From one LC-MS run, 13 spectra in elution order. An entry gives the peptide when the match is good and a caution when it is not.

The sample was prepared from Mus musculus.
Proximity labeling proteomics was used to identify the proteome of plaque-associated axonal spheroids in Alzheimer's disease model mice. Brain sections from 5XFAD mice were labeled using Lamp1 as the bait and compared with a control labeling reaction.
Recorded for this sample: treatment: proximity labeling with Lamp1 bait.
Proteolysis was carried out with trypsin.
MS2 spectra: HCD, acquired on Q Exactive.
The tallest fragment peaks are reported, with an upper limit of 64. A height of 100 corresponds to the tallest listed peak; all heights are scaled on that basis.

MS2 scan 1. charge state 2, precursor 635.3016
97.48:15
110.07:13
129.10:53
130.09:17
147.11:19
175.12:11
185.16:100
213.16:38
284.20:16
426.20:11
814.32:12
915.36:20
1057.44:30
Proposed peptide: VIAATGSDEKC(+47.98)K
ID confidence: 0.90
Modifications: trioxidation on C11; Taxon: Mus musculus; Precursor neutral mass: 1268.589 Da
Fragment annotation: 129.10 is y1-H2O | 130.09 is y1-NH3 | 147.11 is y1 | 185.16 is a2 | 213.16 is b2 | 284.20 is b3 | 426.20 is y3 | 814.32 is y7 | 915.36 is y8 | 1057.44 is y10

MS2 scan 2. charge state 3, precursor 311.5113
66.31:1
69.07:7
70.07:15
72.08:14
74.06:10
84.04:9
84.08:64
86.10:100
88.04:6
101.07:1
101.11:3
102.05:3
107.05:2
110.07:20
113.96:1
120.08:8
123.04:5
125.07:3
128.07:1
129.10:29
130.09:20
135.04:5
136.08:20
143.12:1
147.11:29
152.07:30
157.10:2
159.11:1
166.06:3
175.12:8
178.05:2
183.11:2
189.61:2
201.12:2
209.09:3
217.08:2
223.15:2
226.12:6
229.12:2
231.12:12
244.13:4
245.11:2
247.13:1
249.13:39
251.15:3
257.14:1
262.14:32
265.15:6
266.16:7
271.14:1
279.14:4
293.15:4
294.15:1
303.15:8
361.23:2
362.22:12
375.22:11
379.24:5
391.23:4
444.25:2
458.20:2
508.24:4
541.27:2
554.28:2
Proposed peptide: not identified
Precursor neutral mass: 931.512 Da

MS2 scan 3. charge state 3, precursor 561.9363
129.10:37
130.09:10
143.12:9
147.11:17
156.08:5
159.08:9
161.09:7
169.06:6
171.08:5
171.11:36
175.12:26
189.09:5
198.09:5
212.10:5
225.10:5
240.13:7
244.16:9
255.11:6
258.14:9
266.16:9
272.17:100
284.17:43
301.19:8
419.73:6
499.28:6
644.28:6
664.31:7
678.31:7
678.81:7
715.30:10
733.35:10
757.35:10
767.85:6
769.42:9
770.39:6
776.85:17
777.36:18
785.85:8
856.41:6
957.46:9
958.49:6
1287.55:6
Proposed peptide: LGSASSSHTSIQEN(+0.98)HK
ID confidence: 0.90
Lower-ranked matches: LGSASSSHTSIQ(+0.98)ENHK [0.05]
Modifications: deamidation on N14; Taxon: Mus musculus; Precursor neutral mass: 1682.787 Da
Fragment annotation (top candidate): 129.10 is y1-H2O | 130.09 is y1-NH3 | 143.12 is a2 | 147.11 is y1 | 171.11 is b2 | 240.13 is b3-H2O | 258.14 is b3 | 266.16 is y2-H2O | 284.17 is y2 | 678.31 is y12++ | 678.81 is y12++ isotope | 757.35 is y14++ | 776.85 is y15-H2O++ | 777.36 is y15-H2O++ isotope | 785.85 is y15++ | 856.41 is y7 | 957.46 is y8

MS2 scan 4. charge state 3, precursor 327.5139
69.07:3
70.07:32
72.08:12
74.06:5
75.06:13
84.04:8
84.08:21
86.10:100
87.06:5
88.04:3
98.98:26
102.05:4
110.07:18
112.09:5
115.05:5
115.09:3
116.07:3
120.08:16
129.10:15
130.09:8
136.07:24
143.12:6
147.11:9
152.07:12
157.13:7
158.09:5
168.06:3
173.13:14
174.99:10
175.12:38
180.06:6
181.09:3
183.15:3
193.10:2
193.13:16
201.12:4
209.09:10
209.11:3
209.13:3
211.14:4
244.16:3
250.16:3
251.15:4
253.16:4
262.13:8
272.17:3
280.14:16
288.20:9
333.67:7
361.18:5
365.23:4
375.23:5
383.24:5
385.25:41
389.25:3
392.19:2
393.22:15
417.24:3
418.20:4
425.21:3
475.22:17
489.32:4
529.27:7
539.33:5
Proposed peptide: HAALLGGGQ(+0.98)R
ID confidence: 0.98
Modifications: deamidation on Q9; Taxon: Mus musculus; Precursor neutral mass: 979.520 Da
Fragment annotation: 86.10 is L/I immonium | 110.07 is H immonium | 112.09 is R-NH3 immonium | 158.09 is y1-NH3 | 175.12 is y1 | 181.09 is y3++ | 262.13 is b3-H2O | 280.14 is b3 | 361.18 is y3 | 365.23 is a4 | 393.22 is b4 | 418.20 is y4 | 475.22 is y5

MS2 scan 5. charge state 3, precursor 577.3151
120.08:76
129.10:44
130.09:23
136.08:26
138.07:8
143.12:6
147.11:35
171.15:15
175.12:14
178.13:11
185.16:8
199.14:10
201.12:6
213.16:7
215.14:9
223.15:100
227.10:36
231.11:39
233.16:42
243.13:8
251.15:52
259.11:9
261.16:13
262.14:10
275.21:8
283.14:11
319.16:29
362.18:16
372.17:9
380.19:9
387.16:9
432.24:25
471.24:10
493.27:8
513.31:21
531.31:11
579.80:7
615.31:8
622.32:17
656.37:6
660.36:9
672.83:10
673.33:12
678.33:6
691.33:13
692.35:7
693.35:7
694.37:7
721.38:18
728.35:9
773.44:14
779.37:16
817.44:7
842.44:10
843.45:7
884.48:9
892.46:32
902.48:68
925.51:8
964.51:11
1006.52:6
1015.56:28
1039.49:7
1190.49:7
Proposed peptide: KFSSPPPLAIGTSSPSR picked at isotope +1
ID confidence: 0.50
Lower-ranked matches: LSNLGENKHYEVAKK [0.05]
Precursor neutral mass: 1728.923 Da (M+1 peak)
Fragment annotation (top candidate): 120.08 is F immonium | 175.12 is y1 | 673.33 is y7-H2O | 691.33 is y7 | 925.51 is b9

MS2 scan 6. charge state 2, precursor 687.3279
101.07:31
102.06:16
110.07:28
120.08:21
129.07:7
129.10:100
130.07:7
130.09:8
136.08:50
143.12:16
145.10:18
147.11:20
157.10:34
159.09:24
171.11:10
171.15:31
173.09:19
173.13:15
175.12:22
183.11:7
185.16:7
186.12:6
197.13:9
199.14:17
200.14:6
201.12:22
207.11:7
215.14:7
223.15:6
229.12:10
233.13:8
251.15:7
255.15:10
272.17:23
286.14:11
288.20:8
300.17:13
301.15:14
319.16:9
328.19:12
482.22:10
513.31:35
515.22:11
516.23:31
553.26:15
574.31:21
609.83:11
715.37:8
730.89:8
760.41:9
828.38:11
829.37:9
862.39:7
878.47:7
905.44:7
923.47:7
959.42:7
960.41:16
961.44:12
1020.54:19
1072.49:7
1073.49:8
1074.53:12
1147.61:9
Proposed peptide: TAQIMFQ(+0.98)AYGDK
ID confidence: 0.85
Lower-ranked matches: TAQIMFQAYGDK picked at isotope +1 [0.10]
Modifications: deamidation on Q7; Taxon: Mus musculus; Precursor neutral mass: 1372.641 Da
Fragment annotation (top candidate): 101.07 is Q immonium | 120.08 is F immonium | 129.10 is y1-H2O | 130.09 is y1-NH3 | 136.08 is Y immonium | 145.10 is a2 | 147.11 is y1 | 173.09 is b2 | 301.15 is b3 | 319.16 is y3 | 482.22 is y4 | 553.26 is y5 | 829.37 is y7 | 960.41 is y8 | 1073.49 is y9

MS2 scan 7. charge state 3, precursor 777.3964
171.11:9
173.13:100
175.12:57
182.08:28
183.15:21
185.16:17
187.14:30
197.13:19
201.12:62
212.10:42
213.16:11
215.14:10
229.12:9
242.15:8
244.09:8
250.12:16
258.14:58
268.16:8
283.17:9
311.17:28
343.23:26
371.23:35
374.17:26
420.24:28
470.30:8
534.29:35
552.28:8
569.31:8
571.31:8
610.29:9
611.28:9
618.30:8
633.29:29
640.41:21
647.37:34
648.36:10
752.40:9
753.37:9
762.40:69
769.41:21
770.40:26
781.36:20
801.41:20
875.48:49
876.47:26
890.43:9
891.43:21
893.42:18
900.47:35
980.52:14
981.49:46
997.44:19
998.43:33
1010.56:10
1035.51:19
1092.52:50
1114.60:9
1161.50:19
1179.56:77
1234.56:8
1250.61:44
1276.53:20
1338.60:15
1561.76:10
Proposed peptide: TVGIVGN(+0.98)QPNVASGC(+57.02)LDINSSVK
ID confidence: 0.40
Lower-ranked matches: TVGIVGNQ(+0.98)PNVASGC(+57.02)LDINSSVK [0.35]; TVGIVGNQPN(+0.98)VASGC(+57.02)LDINSSVK [0.10]; TVGIVGNQPNVASGC(+57.02)LDINSSVK picked at isotope +1 [0.10]
Taxon: Mus musculus; Precursor neutral mass: 2329.167 Da
Fragment annotation (top candidate): 171.11 is int GI | 173.13 is a2 | 185.16 is int IV-CO | 201.12 is b2 | 212.10 is int PN | 213.16 is int IV | 229.12 is int LD | 244.09 is int N(+0.98)Q | 258.14 is b3 | 311.17 is int PNV | 343.23 is a4 | 371.23 is b4 | 420.24 is y4 | 470.30 is b5 | 534.29 is y5 | 647.37 is y6 | 753.37 is b8-NH3 | 762.40 is y7 | 770.40 is b8 | 875.48 is y8 | 893.42 is y17-H2O++ | 981.49 is b10 | 1035.51 is y9 | 1092.52 is y10 | 1179.56 is y11 | 1250.61 is y12

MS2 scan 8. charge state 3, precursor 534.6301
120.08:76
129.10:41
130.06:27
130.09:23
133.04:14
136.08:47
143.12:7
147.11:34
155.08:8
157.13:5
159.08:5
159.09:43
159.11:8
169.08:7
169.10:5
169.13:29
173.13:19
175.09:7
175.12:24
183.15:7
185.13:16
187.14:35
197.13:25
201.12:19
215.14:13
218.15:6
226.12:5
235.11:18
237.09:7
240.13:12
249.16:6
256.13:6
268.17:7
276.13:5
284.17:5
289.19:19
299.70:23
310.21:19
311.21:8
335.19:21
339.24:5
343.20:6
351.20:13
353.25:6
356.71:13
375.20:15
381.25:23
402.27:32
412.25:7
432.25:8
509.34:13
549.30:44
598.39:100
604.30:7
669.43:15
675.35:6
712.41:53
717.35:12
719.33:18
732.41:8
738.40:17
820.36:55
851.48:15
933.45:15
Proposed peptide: KPIGLC(+57.02)C(+47.98)IAPVLAAK
ID confidence: 0.90
Modifications: carbamidomethylation on C6 and trioxidation on C7; Taxon: Mus musculus; Precursor neutral mass: 1600.868 Da
Fragment annotation: 129.10 is y1-H2O | 130.09 is y1-NH3 | 133.04 is C(cam) immonium | 147.11 is y1 | 201.12 is y2-NH3 | 218.15 is y2 | 268.17 is int PIG | 289.19 is y3 | 299.70 is y6++ | 310.21 is int PVL | 335.19 is b6++ | 339.24 is b3 | 381.25 is int PIGL | 402.27 is y4 | 509.34 is b5 | 598.39 is y6 | 669.43 is y7 | 820.36 is b7 | 933.45 is b8

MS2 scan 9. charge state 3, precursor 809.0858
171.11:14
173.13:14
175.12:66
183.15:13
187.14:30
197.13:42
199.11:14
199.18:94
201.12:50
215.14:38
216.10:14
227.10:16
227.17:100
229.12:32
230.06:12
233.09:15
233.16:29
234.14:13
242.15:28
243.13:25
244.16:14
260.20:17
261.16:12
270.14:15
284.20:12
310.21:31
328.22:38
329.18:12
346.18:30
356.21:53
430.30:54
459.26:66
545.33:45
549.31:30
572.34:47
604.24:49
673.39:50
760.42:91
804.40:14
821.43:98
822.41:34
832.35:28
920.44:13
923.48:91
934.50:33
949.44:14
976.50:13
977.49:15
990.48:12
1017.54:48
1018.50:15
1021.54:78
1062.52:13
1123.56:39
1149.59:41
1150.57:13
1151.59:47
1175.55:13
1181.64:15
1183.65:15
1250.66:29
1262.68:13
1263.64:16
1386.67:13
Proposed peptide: IITMLPSSM(+15.99)NAVEVYSGAN(+0.98)GILK
ID confidence: 0.95
Modifications: oxidation on M9 and deamidation on N19; Taxon: Mus musculus; Precursor neutral mass: 2424.236 Da
Fragment annotation: 171.11 is int AV | 187.14 is y3++ | 197.13 is int IT-H2O | 199.18 is a2 | 201.12 is int VE-CO | 215.14 is int IT | 216.10 is int SGA | 227.17 is b2 | 229.12 is int VE | 233.09 is int TM | 260.20 is y2 | 284.20 is int GIL | 310.21 is b3-H2O | 328.22 is b3 | 346.18 is int ITM | 430.30 is y4 | 459.26 is b4 | 545.33 is y5 | 572.34 is b5 | 604.24 is int PSSM(+15.99)NA | 673.39 is y7 | 760.42 is y8 | 923.48 is y9 | 1151.59 is y11 | 1250.66 is y12 | 1386.67 is b13-NH3

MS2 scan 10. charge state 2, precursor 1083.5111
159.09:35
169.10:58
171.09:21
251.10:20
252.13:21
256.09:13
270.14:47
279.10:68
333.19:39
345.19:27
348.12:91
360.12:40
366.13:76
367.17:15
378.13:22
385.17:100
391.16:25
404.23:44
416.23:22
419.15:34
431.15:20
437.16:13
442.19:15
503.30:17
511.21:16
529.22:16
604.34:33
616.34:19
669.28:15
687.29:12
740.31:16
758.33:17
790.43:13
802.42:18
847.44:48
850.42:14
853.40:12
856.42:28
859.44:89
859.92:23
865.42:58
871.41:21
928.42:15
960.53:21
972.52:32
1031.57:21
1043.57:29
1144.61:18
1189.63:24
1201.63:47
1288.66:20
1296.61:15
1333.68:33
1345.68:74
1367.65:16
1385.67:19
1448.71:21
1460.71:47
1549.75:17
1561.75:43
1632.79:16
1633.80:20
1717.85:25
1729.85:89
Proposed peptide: SPYC(+57.02)ITKFGIEAFSDC(+57.02)LR picked at isotope +2
ID confidence: 0.25
Lower-ranked matches: MEASLSEVSEAGASNPSLQEK picked at isotope +2 [0.20]
Precursor neutral mass: 2165.008 Da (M+2 peak)
Fragment annotation (top candidate): 850.42 is b7 | 1296.61 is b11 | 1367.65 is b12

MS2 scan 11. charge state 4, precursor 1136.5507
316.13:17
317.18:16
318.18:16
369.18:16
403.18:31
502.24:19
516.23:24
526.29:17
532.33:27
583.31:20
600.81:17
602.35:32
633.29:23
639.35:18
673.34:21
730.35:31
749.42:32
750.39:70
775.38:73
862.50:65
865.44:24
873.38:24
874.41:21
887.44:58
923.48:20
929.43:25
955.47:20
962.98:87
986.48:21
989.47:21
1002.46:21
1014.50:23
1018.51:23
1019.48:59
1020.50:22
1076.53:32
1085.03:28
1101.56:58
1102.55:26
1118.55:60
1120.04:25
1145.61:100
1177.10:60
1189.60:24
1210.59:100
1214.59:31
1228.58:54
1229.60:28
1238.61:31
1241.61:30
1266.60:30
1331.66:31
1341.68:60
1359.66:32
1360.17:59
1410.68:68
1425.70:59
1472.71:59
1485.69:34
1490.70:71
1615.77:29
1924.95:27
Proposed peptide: VIDFHYPNELLQEYNWELADQ(+0.98)PQNLEEILTHC(+57.02)QTTLK
ID confidence: 0.45
Lower-ranked matches: VIDFHYPNELLQEYNWELADQPQNLEEILTHC(+57.02)QTTLK picked at isotope +1 [0.30]; VIDFHYPNELLQ(+0.98)EYNWELADQPQNLEEILTHC(+57.02)QTTLK [0.05]
Precursor neutral mass: 4542.174 Da
Fragment annotation (top candidate): 750.39 is y6 | 775.38 is b6 | 887.44 is y7 | 929.43 is b15-H2O++ | 962.98 is y16++ | 986.48 is b8 | 1018.51 is y17-H2O++ | 1076.53 is y18-NH3++ | 1085.03 is y18++ | 1101.56 is y9 | 1177.10 is y20++ | 1210.59 is b10-H2O | 1228.58 is b10 | 1241.61 is y21++ | 1341.68 is b11 | 1472.71 is y12 | 1924.95 is y16

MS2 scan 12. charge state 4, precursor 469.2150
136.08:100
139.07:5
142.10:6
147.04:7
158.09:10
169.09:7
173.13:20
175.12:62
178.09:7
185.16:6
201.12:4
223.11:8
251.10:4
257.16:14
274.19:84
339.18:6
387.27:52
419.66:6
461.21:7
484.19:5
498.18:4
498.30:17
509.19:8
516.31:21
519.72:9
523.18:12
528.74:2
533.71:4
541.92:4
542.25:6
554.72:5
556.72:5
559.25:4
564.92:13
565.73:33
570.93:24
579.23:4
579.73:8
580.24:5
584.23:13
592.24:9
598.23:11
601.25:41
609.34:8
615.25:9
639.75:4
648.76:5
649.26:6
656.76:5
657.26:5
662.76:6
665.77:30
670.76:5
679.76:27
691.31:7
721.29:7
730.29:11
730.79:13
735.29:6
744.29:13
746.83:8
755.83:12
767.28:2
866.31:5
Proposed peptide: YSLEYYMGLAEELVR with a calcium ion in place of two protons (+37.947 Da) (unlocalised)
ID confidence: 0.90
Precursor neutral mass: 1872.831 Da
Fragment annotation: 136.08 is Y immonium | 158.09 is y1-NH3 | 173.13 is int SL-CO | 175.12 is y1 | 201.12 is int SL | 223.11 is a2 | 251.10 is b2 | 257.16 is y2-NH3 | 274.19 is y2 | 387.27 is y3 | 498.30 is y4-H2O | 509.19 is int E(+37.95)ELV | 516.31 is y4 | 691.31 is y11++ | 746.83 is y12-H2O++ | 755.83 is y12++

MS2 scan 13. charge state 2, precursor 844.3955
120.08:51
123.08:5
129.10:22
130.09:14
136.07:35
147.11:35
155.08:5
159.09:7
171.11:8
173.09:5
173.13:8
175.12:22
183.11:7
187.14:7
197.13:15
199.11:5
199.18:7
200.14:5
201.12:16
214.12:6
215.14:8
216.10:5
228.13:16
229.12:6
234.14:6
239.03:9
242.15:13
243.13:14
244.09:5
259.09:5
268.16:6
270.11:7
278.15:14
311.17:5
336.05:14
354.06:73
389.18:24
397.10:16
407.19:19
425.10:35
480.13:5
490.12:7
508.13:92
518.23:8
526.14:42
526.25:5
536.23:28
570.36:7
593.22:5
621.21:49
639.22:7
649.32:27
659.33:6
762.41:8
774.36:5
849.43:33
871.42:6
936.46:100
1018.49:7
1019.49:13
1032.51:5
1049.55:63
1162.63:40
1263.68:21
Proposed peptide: C(+47.98)SDATLLSSLLEEMK
ID confidence: 0.85
Modifications: trioxidation on C1; Taxon: Mus musculus; Precursor neutral mass: 1686.776 Da
Fragment annotation: 129.10 is y1-H2O | 130.09 is y1-NH3 | 147.11 is y1 | 155.08 is int AT-H2O | 173.09 is int AT | 173.13 is int LS-CO | 183.11 is int LS-H2O | 187.14 is int TL-CO | 197.13 is int TL-H2O | 201.12 is int LS | 215.14 is int TL | 239.03 is b2 | 243.13 is int LE | 259.09 is int EE | 278.15 is y2 | 336.05 is b3-H2O | 354.06 is b3 | 389.18 is y3-H2O | 397.10 is a4 | 407.19 is y3 | 425.10 is b4 | 508.13 is b5-H2O | 518.23 is y4-H2O | 526.14 is b5 | 536.23 is y4 | 621.21 is b6-H2O | 639.22 is b6 | 649.32 is y5 | 762.41 is y6 | 849.43 is y7 | 936.46 is y8 | 1049.55 is y9 | 1162.63 is y10 | 1263.68 is y11